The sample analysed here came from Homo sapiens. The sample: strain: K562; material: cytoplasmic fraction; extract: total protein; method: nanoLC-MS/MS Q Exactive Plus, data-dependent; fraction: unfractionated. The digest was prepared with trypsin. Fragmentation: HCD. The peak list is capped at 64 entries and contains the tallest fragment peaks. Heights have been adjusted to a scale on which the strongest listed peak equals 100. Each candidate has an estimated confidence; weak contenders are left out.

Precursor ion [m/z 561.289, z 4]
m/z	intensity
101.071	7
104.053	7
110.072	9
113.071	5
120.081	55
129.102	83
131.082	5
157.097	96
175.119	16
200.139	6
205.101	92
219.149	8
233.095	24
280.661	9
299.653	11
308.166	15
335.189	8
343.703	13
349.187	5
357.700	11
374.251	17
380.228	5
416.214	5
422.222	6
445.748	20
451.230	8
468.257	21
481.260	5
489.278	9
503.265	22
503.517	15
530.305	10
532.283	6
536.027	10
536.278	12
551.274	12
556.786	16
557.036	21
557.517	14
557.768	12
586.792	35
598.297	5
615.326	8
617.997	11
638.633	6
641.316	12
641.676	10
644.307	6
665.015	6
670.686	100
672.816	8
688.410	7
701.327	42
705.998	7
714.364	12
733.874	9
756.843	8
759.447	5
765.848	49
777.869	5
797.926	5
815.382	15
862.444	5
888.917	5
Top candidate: TMSAKEKGKFEDMAKADKAR
How sure: 99%
Not ruled out: none
PTMs: none; Chemical formula: C94H160N28O31S2; Explained intensity: 48%; Cleavages seen: 16 of 19; Protein: High mobility group protein B1 (HMGB1, P09429); Position in protein: 51-70; Species: Homo sapiens; Precursor neutral mass: 2241.127 Da; Order not shown by the fragments: G8-K9, F10-E11, K18-A19
Labelled peaks:
104.05 imm M
120.08 imm F
175.12 y1
200.14 internal AK
205.10 a2
233.10 b2
280.66 y5^2+
374.25 y3
380.23 y7^2+
416.21 internal SAKE
445.75 y8^2+
481.26 b9^2+
489.28 y4
503.27 y9^2+
532.28 y14^3+
536.03 y19^4+
536.28 y19^4+ iso1
556.79 precursor-H2O^4+
557.04 precursor-NH3^4+
618.00 y16^3+
641.32 y11^2+
641.68 y17^3+
670.69 y18^3+
688.41 y6
714.36 y19^3+
733.87 y13^2+
759.45 y7
777.87 b14^2+
797.93 y14^2+
862.44 y15^2+